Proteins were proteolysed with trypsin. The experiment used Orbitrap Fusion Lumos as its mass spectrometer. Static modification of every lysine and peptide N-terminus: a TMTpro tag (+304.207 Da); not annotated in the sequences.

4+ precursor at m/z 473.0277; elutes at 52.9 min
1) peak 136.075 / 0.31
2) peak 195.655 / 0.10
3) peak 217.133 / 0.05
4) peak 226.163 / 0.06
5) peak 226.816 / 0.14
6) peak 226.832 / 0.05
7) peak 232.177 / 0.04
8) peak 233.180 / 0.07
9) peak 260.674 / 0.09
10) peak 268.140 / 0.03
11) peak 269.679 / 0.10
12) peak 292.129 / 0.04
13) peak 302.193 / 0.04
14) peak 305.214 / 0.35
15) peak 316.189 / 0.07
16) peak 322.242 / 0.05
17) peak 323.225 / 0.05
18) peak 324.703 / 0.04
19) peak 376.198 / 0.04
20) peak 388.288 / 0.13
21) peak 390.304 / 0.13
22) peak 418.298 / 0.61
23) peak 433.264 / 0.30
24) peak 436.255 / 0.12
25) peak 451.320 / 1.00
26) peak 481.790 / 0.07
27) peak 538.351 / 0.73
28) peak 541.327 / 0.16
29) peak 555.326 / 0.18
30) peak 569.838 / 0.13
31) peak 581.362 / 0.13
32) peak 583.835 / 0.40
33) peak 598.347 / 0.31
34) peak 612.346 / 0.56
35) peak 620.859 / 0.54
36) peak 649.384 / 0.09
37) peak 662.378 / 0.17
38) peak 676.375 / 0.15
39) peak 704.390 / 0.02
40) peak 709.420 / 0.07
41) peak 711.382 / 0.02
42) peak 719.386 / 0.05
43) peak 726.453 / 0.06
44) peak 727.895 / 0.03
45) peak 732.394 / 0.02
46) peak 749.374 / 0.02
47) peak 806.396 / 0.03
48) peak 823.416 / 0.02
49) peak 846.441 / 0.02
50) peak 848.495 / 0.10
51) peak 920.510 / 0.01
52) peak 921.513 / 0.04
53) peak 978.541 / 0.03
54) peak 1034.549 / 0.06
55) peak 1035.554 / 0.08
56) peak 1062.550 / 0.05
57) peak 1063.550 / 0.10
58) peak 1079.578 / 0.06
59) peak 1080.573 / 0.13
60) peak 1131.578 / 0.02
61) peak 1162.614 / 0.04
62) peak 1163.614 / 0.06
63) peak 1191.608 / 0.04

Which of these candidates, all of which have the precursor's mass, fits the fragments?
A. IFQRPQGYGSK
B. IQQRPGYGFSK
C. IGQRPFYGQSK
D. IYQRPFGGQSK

Answer: D

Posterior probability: 0.99
Assignments: y1 (451.320), y1++ (226.163), y2 (538.351), y2++ (269.679), b1 (418.298), b2 (581.362), b3 (709.420), b4++ (433.264), b5++ (481.790), b6++ (555.326), b7++ (583.835), b8++ (612.346), b9++ (676.375), y2-H2O++ (260.674), y3-NH3 (649.384), y3-H2O++ (324.703), y10-NH3++ (727.895), b4-NH3 (848.495), b10-NH3++ (711.382), a1 (390.304), internal-YQ (292.129), immonium Y (136.075), cleaved tag (305.214)